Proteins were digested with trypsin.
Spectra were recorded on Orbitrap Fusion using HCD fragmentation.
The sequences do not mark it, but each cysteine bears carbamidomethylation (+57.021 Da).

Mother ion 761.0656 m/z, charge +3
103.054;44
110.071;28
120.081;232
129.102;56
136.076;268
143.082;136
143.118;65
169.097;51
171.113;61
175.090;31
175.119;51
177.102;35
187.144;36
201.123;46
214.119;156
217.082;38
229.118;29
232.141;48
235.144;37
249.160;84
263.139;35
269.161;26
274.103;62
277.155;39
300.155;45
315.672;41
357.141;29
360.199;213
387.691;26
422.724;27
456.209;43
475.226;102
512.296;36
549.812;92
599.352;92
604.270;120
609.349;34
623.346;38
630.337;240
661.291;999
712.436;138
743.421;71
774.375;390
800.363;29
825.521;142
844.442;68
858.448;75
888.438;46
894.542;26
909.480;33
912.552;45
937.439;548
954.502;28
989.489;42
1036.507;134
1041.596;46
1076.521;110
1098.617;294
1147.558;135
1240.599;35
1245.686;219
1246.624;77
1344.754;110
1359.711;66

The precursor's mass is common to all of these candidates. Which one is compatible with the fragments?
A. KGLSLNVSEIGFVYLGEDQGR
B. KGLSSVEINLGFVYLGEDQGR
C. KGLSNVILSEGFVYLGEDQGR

C, namely KGLSNVILSEGFVYLGEDQGR.

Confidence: 99%
Peak annotations: 120.081 -> Imm-F, 136.076 -> Imm-Y, 143.118 -> int GL-CO, 169.097 -> b2-NH3, 171.113 -> int GL, 175.119 -> y1, 201.123 -> int LS, 214.119 -> int NV, 217.082 -> int SE, 232.141 -> y2, 235.144 -> int VY-CO, 249.160 -> int YL-CO, 263.139 -> int VY, 274.103 -> int SEG, 277.155 -> int YL, 300.155 -> int LGE, 360.199 -> y3, 387.691 -> y7^2, 475.226 -> y4, 512.296 -> b10-H2O^2, 549.812 -> b11^2, 599.352 -> b6, 604.270 -> y5, 623.346 -> b12^2, 661.291 -> y6, 712.436 -> b7, 774.375 -> y7, 825.521 -> b8, 894.542 -> b9-H2O, 912.552 -> b9, 937.439 -> y8, 1036.507 -> y9, 1041.596 -> b10, 1098.617 -> b11, 1240.599 -> y11, 1245.686 -> b12, 1344.754 -> b13